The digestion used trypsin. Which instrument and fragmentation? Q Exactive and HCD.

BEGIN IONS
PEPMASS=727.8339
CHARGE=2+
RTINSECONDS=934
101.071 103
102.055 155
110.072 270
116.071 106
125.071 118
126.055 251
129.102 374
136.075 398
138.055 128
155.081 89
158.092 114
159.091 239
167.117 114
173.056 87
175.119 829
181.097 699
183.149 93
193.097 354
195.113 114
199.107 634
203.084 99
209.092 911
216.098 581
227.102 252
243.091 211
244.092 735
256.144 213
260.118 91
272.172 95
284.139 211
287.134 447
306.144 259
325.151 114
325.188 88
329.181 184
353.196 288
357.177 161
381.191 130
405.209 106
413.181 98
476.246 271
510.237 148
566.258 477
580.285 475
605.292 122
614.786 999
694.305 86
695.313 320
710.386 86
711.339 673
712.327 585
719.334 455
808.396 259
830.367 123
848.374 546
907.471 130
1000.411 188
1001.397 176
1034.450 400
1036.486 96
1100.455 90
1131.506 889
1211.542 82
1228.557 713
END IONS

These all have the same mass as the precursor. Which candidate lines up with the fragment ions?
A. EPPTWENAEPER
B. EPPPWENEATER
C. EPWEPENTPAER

Select B (EPPPWENEATER). Matches (b and y ions) = 6 for A, 12 for B and 5 for C.

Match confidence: 99%
Fragment annotation: 614.786 = y10++, 209.092 = b2-H2O, 1131.506 = y9, 175.119 = y1, 244.092 = int(EN), 1228.557 = y10, 199.107 = a2, 216.098 = int(EN-CO), 848.374 = y7, 566.258 = y9++, 719.334 = y6, 287.134 = y2-NH3, 1034.450 = y8, 476.246 = y4, 306.144 = b3-H2O, 227.102 = b2, 159.091 = imm W, 256.144 = int(PW-CO), 284.139 = int(PW), 102.055 = a1, 510.237 = int(PPWE), 381.191 = int(PPW), 830.367 = y7-H2O, 605.292 = y5, 167.117 = int(PP-CO), 195.113 = int(PP), 158.092 = y1-NH3, 405.209 = y3, 413.181 = int(PWE), 1211.542 = y10-NH3